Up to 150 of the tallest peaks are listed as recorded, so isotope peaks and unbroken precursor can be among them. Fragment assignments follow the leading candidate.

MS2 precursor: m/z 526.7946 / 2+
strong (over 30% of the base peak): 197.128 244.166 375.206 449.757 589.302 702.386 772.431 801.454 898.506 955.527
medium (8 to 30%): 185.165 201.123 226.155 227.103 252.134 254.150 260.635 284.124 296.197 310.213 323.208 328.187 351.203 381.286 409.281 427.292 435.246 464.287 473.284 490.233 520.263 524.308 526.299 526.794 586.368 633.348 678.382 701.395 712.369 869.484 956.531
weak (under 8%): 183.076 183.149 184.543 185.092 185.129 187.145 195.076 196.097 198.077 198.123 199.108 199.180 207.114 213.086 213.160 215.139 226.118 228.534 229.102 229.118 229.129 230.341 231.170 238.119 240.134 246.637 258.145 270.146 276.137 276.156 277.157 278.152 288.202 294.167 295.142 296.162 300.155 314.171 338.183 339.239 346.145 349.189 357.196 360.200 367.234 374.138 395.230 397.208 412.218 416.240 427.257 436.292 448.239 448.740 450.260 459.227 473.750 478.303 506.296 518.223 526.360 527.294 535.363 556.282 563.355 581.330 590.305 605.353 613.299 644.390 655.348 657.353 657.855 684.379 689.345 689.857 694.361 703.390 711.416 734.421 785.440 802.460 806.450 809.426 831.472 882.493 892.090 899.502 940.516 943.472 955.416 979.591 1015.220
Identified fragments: 244.166 y2, 375.206 y3, 490.233 y4, 589.302 y5, 702.386 y6, 801.454 y7, 898.506 y8, 449.757 y8^2, 955.527 y9, 252.134 b3, 351.203 b4, 464.287 b5, 563.355 b6, 678.382 b7, 809.426 b8, 226.155 y2-H2O, 357.196 y3-H2O, 684.379 y6-H2O, 323.208 a4, 436.292 a5, 535.363 a6, 526.794 precursor^2, 185.165 VL-CO internal, 197.128 PV internal, 213.160 VL internal, 229.102 MP internal, 254.150 GPV internal, 310.213 PVL internal, 328.187 LVD internal, 346.145 VDM internal, 367.234 GPVL internal, 409.281 PVLV internal, 427.257 VLVD internal, 459.227 LVDM internal, 524.308 PVLVD internal, 655.348 PVLVDM internal, 450.260 y8^2 isotope, 527.294 precursor^2 isotope, 590.305 y5 isotope, 703.390 y6 isotope, 802.460 y7 isotope, 899.502 y8 isotope, 956.531 y9 isotope
Peptide call: PGPVLVDMPK
Match probability: 99%
Modified residues: none | Elemental formula: C48H81N11O13S | Error: +1.0 ppm | Share of listed intensity explained: 61%

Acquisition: The sample was sourced from Chlorobaculum tepidum TLS. The sample was digested using trypsin. Spectra were acquired by HCD fragmentation.